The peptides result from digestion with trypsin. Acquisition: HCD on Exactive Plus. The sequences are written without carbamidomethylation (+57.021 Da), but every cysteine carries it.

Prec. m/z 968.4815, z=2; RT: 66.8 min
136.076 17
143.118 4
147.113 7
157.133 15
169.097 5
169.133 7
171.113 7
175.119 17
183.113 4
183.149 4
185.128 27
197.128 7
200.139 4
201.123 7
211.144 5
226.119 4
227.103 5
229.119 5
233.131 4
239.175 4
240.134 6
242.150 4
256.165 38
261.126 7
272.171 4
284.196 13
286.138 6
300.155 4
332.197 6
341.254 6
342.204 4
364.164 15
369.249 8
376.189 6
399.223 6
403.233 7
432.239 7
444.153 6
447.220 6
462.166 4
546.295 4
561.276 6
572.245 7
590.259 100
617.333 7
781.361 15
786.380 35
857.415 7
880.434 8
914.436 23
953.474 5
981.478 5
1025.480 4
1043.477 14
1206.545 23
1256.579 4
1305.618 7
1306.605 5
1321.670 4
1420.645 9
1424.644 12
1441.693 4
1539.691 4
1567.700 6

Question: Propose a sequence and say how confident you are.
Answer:
1) AIALFDVYEGAPVPEGCK (very high, 99%)

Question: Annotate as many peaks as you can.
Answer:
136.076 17 imm Y
143.118 4 ?
147.113 7 y1
157.133 15 a2
169.097 5 internal AP
169.133 7 internal PV-CO
171.113 7 ?
175.119 17 ?
183.113 4 ?
183.149 4 ?
185.128 27 b2
197.128 7 internal PV
200.139 4 ?
201.123 7 ?
211.144 5 ?
226.119 4 internal GAP
227.103 5 internal PE
229.119 5 ?
233.131 4 ?
239.175 4 ?
240.134 6 ?
242.150 4 ?
256.165 38 b3
261.126 7 ?
272.171 4 ?
284.196 13 ?
286.138 6 ?
300.155 4 ?
332.197 6 internal ALF
341.254 6 a4
342.204 4 ?
364.164 15 y3
369.249 8 b4
376.189 6 internal LFD
399.223 6 ?
403.233 7 ?
432.239 7 ?
444.153 6 internal PEGC
447.220 6 internal ALFD
462.166 4 ?
546.295 4 ?
561.276 6 ?
572.245 7 y5-H2O
590.259 100 y5
617.333 7 ?
781.361 15 ?
786.380 35 y7
857.415 7 y8
880.434 8 ?
914.436 23 y9
953.474 5 ?
981.478 5 ?
1025.480 4 ?
1043.477 14 y10
1206.545 23 y11
1256.579 4 ?
1305.618 7 y12
1306.605 5 ?
1321.670 4 ?
1420.645 9 y13
1424.644 12 ?
1441.693 4 ?
1539.691 4 ?
1567.700 6 y14

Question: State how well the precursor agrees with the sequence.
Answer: Calculated m/z 968.4797 implies an error of +1.9 ppm.

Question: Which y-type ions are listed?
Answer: y1, y3, y5, y7, y8, y9, y10, y11, y12, y13 and y14.